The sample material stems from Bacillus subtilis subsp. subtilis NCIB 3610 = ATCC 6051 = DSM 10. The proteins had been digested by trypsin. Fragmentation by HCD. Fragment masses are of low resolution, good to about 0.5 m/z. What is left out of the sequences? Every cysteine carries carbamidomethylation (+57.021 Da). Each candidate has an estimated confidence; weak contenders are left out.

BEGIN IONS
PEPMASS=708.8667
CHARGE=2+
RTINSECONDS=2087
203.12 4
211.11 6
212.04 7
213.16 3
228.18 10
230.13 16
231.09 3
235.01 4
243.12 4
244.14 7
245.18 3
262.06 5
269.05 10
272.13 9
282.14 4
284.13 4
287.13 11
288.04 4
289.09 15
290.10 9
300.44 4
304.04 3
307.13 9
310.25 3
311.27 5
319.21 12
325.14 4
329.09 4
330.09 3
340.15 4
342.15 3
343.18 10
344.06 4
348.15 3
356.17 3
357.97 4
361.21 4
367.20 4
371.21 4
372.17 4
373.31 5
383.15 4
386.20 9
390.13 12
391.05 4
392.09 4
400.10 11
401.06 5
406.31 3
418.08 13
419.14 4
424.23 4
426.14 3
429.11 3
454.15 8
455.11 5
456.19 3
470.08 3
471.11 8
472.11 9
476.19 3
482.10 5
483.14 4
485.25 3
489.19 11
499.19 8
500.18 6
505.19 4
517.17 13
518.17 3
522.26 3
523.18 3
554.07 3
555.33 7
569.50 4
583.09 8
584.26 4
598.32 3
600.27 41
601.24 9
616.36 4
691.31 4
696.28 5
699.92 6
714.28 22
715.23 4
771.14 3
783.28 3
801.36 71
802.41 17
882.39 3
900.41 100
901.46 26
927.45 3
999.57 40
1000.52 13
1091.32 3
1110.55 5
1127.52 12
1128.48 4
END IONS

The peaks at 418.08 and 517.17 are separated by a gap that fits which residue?
Gap of 99.09 observed, consistent with residue mass 99.07 for valine (V).

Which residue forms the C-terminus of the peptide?
It is arginine (R).

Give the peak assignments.
b3-H2O 272.13 | y3 319.21 | y4 390.13 | y4 iso1 391.05 | b4-H2O 400.10 | b4 418.08 | b4 iso1 419.14 | y5-H2O 485.25 | a5 489.19 | b5-H2O 499.19 | b5 517.17 | b5 iso1 518.17 | b6-H2O 598.32 | y6 600.27 | y6 iso1 601.24 | b6 616.36 | y7-H2O 696.28 | y7 714.28 | y7 iso1 715.23 | y8 801.36 | y8 iso1 802.41 | y9-H2O 882.39 | y9 900.41 | y9 iso1 901.46 | y10 999.57 | y10 iso1 1000.52 | y11-NH3 1110.55 | y11 1127.52 | y11 iso1 1128.48

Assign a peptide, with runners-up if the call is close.
MGTQVVSNPLAGSR, near certain, 99%